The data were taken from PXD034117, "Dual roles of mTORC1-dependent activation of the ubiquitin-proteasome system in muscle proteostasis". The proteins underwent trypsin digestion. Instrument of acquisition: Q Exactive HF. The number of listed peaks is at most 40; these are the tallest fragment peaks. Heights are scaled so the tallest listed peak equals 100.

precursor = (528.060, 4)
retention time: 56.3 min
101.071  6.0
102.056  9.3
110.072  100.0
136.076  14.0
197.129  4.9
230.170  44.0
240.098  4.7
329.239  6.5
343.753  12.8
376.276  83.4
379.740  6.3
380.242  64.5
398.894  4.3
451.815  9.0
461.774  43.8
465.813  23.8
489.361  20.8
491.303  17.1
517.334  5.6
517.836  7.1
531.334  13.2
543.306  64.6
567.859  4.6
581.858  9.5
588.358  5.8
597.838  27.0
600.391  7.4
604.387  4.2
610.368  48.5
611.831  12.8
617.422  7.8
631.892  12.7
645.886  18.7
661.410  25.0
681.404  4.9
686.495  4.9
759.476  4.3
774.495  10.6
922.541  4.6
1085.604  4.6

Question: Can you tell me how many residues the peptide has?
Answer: 12 residues long.

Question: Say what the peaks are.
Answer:
| m/z | ion |
|---|---|
| 376.276 | y1 +K(+229.16) |
| 491.303 | y2 +D |
| 604.387 | y3 +I |
| 661.410 | y4 +G |
| 774.495 | y5 +L |
| 759.476 | b3 +(+229.16)-GK(+229.16)D |
| 380.242 | b3++ |
| 922.541 | b4 +Y |
| 461.774 | b4++ |
| 1085.604 | b5 +Y |
| 543.306 | b5++ |
| 611.831 | b6++ +H |
| 110.072 | imm. H |
| 136.076 | imm. Y |
| 230.170 | intact tag |

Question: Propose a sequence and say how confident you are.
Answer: (+229.16)-GK(+229.16)DYYHILGIDK(+229.16)
How sure: probable, 90%
Not ruled out: none

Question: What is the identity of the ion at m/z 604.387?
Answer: Identity of m/z 604.387: y3 - the last 3 residues (IDK), charge 1+.